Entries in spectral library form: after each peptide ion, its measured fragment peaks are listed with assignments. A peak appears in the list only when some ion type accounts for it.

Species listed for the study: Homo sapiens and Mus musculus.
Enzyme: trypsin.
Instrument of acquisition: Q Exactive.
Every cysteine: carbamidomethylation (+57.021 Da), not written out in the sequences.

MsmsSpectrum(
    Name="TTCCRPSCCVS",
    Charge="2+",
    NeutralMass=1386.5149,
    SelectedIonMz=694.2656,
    moz=[133.043,175.107,185.091,203.102,205.118,345.122,512.192,578.213,583.205,592.208,641.739,651.270,661.252,679.262,709.261,863.347,865.357,995.378,1023.379,1025.391,1155.412,1183.415,1185.427],
    y=[100,75,17,68,18,19,26,41,18,57,10,10,10,51,16,14,19,12,34,32,23,51,78],
    ann=["immonium C(cam)","a2","b2-H2O","b2","y2","b3-H2O","b8 2+","int TCCR","b9-H2O 2+","b9 2+","b10 2+","a5","b5-H2O","b5","y6","b7","y7","a8","b8","y8","a9","b9","y9"]
)
Match confidence: confident, 99%

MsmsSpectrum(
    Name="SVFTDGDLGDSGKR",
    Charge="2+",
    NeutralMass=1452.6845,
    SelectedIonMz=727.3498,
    moz=[120.081,159.113,175.119,187.107,217.082,221.128,231.113,247.144,249.123,288.082,334.176,346.139,360.235,364.149,366.704,389.129,417.213,435.223,447.267,452.728,510.241,532.240,550.250,551.758,560.765,562.294,589.257,619.315,625.293,634.298,683.833,704.291,718.344,722.299,732.399,847.428,904.446,1001.457,1019.473,1102.509,1120.521,1249.579,1267.590],
    y=[92,100,17,72,3,22,5,3,25,3,22,10,4,12,3,8,4,7,40,11,15,3,2,6,28,8,2,41,21,74,4,2,10,3,41,12,61,4,71,4,74,6,46],
    ann=["immonium F","a2","y1","b2","int TD","int FT-CO","int FT-H2O","int VF","int FT","int DGD","b3","int FTD-H2O","y3","int FTD","y7 2+","int TDGD","b4-H2O","b4","y4","y9 2+","y10 2+","b5-H2O","b5","y11-H2O 2+","y11 2+","y5","b6-H2O","y6","y12-H2O 2+","y12 2+","y13 2+","b7-H2O","prec-H2O 2+","b7","y7","y8","y9","y10-H2O","y10","y11-H2O","y11","y12-H2O","y12"]
)
Match confidence: confident, 99%

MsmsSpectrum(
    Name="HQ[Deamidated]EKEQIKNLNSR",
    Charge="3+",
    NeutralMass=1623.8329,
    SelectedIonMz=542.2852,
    moz=[175.118,239.113,242.184,249.097,262.150,267.108,318.142,327.147,357.697,366.210,376.193,378.140,382.663,391.176,396.150,422.753,439.207,447.718,477.779,478.272,486.781,489.277,511.767,524.247,536.281,536.608,551.306,559.778,560.275,568.788,603.319,615.350,635.276,653.291,670.864,679.871,714.387,731.414,735.386,744.392,781.347,844.497,866.435,894.424,972.562,1101.593],
    y=[13,19,4,12,6,44,7,4,5,21,18,8,9,9,9,6,4,13,7,6,4,29,26,7,11,53,8,4,7,6,100,18,18,6,14,42,6,71,23,58,13,21,5,16,9,6],
    ann=["y1","a2","int IK","b2-H2O","y2","b2","b5-H2O 2+","b5 2+","y6-NH3 2+","y6 2+","y3","b3-H2O","b6-NH3 2+","b6 2+","b3","y7 2+","b7-NH3 2+","b7 2+","y8-H2O 2+","y8-NH3 2+","y8 2+","y4","b8 2+","b4","prec-H2O 3+","prec-NH3 3+","y9 2+","b9-H2O 2+","b9-NH3 2+","b9 2+","y5","y10 2+","b5-H2O","b5","y11-H2O 2+","y11 2+","y6-NH3","y6","y12-H2O 2+","y12 2+","b6","y7","a7","b7","y8","y9"]
)
Match confidence: confident, 99%